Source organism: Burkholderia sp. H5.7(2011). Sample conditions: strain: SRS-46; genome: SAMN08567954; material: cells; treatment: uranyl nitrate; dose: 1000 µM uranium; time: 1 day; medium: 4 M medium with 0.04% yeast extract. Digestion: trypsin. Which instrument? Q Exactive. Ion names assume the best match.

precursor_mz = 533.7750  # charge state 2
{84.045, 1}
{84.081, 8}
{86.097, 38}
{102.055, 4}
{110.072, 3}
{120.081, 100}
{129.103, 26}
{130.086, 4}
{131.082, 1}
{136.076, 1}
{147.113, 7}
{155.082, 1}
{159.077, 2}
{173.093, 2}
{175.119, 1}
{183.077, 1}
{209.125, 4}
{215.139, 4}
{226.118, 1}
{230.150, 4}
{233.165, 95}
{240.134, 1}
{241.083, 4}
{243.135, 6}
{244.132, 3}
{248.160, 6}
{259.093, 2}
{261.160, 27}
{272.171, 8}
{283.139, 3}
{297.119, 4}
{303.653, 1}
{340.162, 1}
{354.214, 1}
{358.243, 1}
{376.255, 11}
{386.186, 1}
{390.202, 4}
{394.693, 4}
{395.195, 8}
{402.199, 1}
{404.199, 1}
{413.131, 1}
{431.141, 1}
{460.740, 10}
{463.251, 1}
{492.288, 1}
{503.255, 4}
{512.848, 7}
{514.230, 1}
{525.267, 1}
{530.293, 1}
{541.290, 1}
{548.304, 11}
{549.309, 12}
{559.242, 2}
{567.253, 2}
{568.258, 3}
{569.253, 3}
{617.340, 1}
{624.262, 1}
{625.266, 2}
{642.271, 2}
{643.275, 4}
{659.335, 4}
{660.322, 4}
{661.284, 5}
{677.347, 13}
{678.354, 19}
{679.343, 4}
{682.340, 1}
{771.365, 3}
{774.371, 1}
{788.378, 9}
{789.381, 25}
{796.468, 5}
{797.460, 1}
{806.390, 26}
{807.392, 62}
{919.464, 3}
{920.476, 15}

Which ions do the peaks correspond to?
147.113 -> y1 +K, 248.160 -> y2 +T, 376.255 -> y3 +K, 548.304 -> y5 +GD, 677.347 -> y6 +E, 806.390 -> y7 +E, 919.464 -> y8 +L, 261.160 -> b2 +FL, 390.202 -> b3 +E, 129.103 -> y1-18, 130.086 -> y1-17, 230.150 -> y2-18, 358.243 -> y3-18, 530.293 -> y5-18, 659.335 -> y6-18, 660.322 -> y6-17, 788.378 -> y7-18, 394.693 -> y7-18^2+, 233.165 -> a2, 215.139 -> LE-28 internal, 241.083 -> EE-18 internal, 243.135 -> LE internal, 259.093 -> EE internal, 402.199 -> GDKT internal, 431.141 -> EEGD internal, 84.045 -> E-18 immonium, 84.081 -> K-17 immonium, 86.097 -> L/I immonium, 102.055 -> E immonium, 120.081 -> F immonium

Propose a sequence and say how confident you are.
FLEEGDKTK
Certainty: 0.99

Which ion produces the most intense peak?
The peak at m/z 120.081 is F immonium: the immonium ion of phenylalanine.

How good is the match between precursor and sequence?
The calculated m/z equals 533.7744; accordingly, the error equals +1.1 ppm.

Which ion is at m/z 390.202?
The ion b3 accounts for m/z 390.202: the first 3 residues (FLE), charge 1+.

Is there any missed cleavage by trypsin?
The count is 1, after K7.